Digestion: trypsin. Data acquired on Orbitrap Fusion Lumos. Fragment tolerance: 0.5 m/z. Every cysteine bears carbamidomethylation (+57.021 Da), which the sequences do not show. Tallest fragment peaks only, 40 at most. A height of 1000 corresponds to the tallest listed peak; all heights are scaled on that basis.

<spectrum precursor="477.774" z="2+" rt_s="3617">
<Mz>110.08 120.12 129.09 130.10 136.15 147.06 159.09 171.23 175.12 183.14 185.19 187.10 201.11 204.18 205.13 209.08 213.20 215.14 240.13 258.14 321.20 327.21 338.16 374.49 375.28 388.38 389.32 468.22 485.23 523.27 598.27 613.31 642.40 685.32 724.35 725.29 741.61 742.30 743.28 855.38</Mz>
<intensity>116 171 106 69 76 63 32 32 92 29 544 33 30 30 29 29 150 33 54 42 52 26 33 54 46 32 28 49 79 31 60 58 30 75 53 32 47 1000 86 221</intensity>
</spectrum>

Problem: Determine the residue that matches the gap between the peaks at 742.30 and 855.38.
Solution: The step is 113.08; leucine or isoleucine (L/I) has residue mass 113.08 and matches it.

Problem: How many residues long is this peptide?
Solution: Length: 8 residues.

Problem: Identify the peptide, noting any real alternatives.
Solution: VLGSLFYR
ID confidence: confident, 99%

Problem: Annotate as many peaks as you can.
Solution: imm. F at 120.12; imm. Y at 136.15; y1 at 175.12; a2 at 185.19; b2 at 213.20; y2-NH3 at 321.20; y2 at 338.16; y3-NH3 at 468.22; y3 at 485.23; y4 at 598.27; y5 at 685.32; y6-H2O at 724.35; y6 at 742.30; y6 M+1 at 743.28; y7 at 855.38

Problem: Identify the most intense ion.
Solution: The peak at m/z 742.30 is y6: the last 6 residues (GSLFYR), charge 1+.